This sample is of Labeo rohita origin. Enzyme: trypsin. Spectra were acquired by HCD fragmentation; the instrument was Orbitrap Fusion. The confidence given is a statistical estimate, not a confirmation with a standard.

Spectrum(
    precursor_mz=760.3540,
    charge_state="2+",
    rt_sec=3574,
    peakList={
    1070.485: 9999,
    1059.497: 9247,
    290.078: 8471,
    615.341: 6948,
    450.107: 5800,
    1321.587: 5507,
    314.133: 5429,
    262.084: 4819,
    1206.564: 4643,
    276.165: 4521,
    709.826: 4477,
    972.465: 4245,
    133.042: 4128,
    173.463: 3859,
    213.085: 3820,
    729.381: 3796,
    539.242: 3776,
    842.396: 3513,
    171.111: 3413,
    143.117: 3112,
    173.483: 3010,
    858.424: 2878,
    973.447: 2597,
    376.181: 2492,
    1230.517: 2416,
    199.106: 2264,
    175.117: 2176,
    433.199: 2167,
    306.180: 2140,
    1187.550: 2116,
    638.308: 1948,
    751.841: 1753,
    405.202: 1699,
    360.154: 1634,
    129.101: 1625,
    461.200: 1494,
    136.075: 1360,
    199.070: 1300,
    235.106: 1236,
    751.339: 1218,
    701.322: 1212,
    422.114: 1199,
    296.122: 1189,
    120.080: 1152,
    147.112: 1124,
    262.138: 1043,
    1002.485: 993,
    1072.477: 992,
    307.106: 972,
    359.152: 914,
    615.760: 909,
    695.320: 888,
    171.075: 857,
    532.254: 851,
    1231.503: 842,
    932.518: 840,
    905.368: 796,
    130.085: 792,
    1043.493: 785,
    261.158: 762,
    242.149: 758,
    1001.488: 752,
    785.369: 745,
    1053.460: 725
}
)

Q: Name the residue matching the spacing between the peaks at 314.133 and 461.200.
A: Measured gap 147.067 versus residue mass 147.068: a match to phenylalanine (F).

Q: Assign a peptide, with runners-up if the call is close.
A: TPDFSNENPLETR, 0.99

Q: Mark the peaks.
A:
120.080,immonium F
171.111,a2
175.117,y1
199.106,b2
213.085,int. PD
235.106,int. FS
276.165,y2
296.122,b3-18
314.133,b3
360.154,int. PDF
405.202,y3
461.200,b4
615.341,y5
709.826,y12^2+
729.381,y6
751.339,parent-18^2+
751.841,parent-17^2+
858.424,y7
972.465,y8
1059.497,y9
1206.564,y10
1321.587,y11

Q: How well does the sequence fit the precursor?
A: The theoretical value, m/z 760.3548, yields a relative error of -1.1 ppm.

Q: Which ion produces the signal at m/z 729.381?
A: m/z: 729.381 | Ion: y6 | Description: the last 6 residues (NPLETR), charge 1+

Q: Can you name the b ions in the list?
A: b2, b3 and b4.